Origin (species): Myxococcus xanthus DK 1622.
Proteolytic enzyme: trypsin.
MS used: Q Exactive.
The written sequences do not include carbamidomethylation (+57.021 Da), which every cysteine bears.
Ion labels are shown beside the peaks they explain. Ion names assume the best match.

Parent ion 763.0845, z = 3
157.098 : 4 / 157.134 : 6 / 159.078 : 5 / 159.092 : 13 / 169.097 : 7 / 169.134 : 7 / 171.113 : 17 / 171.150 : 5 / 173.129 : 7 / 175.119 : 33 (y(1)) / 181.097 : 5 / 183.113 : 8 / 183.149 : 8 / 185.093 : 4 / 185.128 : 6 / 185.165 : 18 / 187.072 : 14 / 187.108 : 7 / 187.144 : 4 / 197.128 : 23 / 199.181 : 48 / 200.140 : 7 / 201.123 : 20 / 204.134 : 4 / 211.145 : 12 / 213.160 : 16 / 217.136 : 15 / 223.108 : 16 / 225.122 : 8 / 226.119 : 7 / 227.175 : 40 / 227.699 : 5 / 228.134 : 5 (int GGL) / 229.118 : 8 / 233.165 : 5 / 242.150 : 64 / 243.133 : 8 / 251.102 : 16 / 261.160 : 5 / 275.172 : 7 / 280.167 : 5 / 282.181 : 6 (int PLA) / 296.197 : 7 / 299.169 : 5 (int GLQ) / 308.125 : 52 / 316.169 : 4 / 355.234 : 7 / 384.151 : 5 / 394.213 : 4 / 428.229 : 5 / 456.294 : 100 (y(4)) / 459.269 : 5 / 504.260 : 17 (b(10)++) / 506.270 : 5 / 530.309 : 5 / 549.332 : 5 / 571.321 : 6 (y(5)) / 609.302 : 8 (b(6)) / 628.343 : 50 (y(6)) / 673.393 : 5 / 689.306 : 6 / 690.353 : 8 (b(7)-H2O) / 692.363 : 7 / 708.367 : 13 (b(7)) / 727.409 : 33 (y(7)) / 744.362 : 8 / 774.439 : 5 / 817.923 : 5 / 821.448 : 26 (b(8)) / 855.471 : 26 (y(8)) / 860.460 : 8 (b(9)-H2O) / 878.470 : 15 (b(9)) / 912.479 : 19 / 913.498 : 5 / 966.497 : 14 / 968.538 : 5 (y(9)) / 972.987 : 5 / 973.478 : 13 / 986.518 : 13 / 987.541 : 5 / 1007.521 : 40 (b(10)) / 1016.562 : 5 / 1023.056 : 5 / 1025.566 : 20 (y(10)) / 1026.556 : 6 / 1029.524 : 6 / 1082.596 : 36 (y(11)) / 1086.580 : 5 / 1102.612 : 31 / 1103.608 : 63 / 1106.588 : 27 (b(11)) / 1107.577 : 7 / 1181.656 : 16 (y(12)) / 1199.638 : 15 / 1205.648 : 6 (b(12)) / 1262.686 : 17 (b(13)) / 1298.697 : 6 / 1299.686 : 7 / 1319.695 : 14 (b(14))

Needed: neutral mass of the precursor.
That works out to 2286.232 Da: (m/z − 1.00728) × 3.

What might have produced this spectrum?
TAHGLEVLGEVVGGLQVGDPLAR - 0.99

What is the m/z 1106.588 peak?
m/z 1106.588 represents b(11), namely the first 11 residues (TAHGLEVLGEV), charge 1+.